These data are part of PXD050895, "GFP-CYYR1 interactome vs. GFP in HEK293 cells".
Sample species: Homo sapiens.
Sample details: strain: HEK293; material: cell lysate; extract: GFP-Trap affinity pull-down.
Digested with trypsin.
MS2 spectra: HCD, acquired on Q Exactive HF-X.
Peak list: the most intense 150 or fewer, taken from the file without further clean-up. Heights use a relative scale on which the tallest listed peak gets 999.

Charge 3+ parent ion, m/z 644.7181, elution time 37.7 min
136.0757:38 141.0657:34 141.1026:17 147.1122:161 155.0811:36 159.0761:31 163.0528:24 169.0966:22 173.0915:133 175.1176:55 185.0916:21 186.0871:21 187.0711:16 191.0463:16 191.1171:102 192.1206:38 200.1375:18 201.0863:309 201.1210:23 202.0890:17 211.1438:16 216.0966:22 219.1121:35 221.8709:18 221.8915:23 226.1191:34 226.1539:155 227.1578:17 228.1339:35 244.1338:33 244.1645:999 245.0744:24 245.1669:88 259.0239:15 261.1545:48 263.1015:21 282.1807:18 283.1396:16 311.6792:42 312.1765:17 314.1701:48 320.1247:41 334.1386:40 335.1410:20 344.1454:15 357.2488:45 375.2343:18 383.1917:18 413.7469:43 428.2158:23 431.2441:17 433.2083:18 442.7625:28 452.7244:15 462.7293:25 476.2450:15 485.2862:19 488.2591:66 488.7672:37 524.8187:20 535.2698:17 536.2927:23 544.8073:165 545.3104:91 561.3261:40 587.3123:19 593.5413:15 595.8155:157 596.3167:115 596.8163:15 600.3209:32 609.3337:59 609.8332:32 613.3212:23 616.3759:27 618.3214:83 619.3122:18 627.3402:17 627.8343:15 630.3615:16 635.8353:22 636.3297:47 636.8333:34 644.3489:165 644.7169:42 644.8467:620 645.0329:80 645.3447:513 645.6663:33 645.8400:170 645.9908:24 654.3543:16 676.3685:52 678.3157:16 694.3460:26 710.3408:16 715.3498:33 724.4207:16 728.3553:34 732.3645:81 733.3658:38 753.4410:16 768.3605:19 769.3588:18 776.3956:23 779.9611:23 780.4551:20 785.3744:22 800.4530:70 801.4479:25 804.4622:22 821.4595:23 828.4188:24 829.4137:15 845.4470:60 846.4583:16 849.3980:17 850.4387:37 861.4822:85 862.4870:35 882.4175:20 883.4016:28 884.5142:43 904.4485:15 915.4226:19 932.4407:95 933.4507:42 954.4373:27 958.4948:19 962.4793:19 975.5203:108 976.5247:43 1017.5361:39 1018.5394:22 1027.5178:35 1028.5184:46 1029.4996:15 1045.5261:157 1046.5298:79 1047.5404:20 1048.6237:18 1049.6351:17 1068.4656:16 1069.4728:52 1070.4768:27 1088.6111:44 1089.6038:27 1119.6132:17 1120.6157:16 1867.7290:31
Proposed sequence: LSVIHRDVKPSNVLINK
Certainty: very likely, 90%
Also possible: -
Formula: C86H150N26O24 | Calculated mass: 1931.1316 Da | Precursor error: +0.4 ppm | Intensity explained: 18% | Bond coverage: 7 of 16 | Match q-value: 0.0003 | From protein: Dual specificity mitogen-activated protein kinase kinase 3 (MAP2K3, P46734) | Residues: 184-200
Ion assignments:
244.1645,y(4)++
147.1122,y(1)+
261.1545,y(2)+
884.5142,y(8)+
644.7169,precursor+++
442.7625,y(8)++
779.9611,b(14)++
201.1210,b(2)+
821.4595,b(7)+
524.8187,b(9)++
282.1807,b(3)-H2O+
1048.6237,b(9)+
1049.6351,b(9)+ isotope
Likely interfering peptide: AELNGKDGFIPK/2 at m/z 644.85, with b(2)+ 201.0863, b(3)+ 314.1701, y(3)+ 357.2488, b(4)+ 428.2158, y(6)+ 676.3685, b(7)+ 728.3553, b(8)+ 785.3744, y(7)+ 804.4622, y(8)+ 861.4822, b(9)+ 932.4407, y(9)+ 975.5203, b(10)+ 1045.5261, y(10)+ 1088.6111